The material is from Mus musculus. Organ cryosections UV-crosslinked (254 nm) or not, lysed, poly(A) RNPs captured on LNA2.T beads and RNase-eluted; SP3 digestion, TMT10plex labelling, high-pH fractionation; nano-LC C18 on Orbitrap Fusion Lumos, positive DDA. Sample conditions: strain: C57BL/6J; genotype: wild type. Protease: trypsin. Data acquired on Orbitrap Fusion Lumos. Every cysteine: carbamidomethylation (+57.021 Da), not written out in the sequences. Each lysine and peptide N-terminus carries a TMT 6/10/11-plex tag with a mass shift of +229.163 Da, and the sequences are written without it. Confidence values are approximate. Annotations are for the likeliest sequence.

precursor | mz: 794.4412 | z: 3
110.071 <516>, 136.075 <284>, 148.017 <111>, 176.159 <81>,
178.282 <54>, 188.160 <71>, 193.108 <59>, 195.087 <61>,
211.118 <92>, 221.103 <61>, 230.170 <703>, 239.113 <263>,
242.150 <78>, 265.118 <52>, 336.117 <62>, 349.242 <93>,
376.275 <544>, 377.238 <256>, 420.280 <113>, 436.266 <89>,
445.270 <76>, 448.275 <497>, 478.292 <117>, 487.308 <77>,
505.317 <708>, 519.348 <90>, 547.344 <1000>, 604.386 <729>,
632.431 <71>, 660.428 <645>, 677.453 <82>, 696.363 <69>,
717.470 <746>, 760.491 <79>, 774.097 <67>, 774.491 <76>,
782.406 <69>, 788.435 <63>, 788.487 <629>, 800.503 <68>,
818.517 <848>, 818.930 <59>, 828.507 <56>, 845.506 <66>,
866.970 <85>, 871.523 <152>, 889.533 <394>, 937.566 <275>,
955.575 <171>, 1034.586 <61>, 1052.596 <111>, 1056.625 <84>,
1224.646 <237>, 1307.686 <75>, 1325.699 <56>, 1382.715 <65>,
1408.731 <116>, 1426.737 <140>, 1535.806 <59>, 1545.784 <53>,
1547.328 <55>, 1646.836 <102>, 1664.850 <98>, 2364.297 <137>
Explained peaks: y1 = 376.275; y2 = 505.317; y3 = 604.386; y4 = 717.470; y5 = 818.517; y6 = 955.575; y6^2+ = 478.292; y7 = 1056.625; b1 = 377.238; b2 = 448.275; b3 = 547.344; b4 = 660.428; b5 = 788.487; b6 = 889.533; b7 = 1052.596; b9 = 1224.646; b10 = 1325.699; b11 = 1426.737; b12^2+ = 782.406; b13 = 1664.850; y2-H2O = 487.308; y5-H2O = 800.503; y6-H2O = 937.566; b6-H2O = 871.523; b7-H2O = 1034.586; b10-H2O = 1307.686; b11-H2O = 1408.731; b12-H2O = 1545.784; b13-H2O = 1646.836; a1 = 349.242; a2 = 420.280; a3 = 519.348; a4 = 632.431; a5 = 760.491; prec-H2O^3+ = 788.435; int(TH-CO) = 211.118; int(TH-H2O) = 221.103; int(TH) = 239.113; int(LQ) = 242.150; int(TY) = 265.118; int(YGD) = 336.117; imm H = 110.071; imm Y = 136.075; cleaved tag = 230.170
Plausible peptides: {"FAVLQTYGDTTHTLVEK": 0.99}
Mods: only the fixed ones
Molecular formula: C103[13C]8H175N23[15N]2O32
Error: -1.1 ppm
Cleavages seen: 15 of 16
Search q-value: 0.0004
Protein: 4-hydroxyphenylpyruvate dioxygenase (Hpd, P49429)
Taxon: Mus musculus
Order taken from the database: G8-D9